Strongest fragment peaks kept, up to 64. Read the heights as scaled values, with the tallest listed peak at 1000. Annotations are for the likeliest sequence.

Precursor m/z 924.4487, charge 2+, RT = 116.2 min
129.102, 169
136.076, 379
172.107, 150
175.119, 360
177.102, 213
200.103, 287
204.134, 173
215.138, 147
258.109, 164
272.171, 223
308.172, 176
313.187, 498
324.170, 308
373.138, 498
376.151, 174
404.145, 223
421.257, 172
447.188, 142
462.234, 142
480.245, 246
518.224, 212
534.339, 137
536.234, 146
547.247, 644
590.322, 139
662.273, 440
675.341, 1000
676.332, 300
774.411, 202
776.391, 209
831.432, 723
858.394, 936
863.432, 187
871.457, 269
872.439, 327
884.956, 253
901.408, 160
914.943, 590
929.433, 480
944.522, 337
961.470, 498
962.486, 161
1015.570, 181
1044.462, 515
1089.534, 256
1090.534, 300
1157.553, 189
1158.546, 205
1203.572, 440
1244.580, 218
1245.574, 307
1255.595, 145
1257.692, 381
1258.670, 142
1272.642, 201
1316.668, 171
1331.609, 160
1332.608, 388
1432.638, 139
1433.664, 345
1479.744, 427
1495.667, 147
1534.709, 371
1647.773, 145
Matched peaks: 175.119 [y1 +R]; 590.322 [y6]; 776.391 [y8 +AD]; 961.470 [y10 +GQ]; 1089.534 [y11 +Q]; 1203.572 [y12 +N]; 1316.668 [y13 +L]; 1090.534 [y11 isotope]
Likeliest peptide: LMTDALNQGQADAATTAR, probability 90%
Formula: C74H126N24O29S
Calculated mass: 1846.8843 Da
Precursor error: -0.8 ppm
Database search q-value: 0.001
Measured neutral mass: 1846.883 Da

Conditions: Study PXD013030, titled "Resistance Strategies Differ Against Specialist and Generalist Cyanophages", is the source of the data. The sample: organism: Synechococcus; treatment: cyanophage infection. The peptides result from digestion with trypsin. Tandem mass spectra were obtained on Q Exactive by means of HCD fragmentation.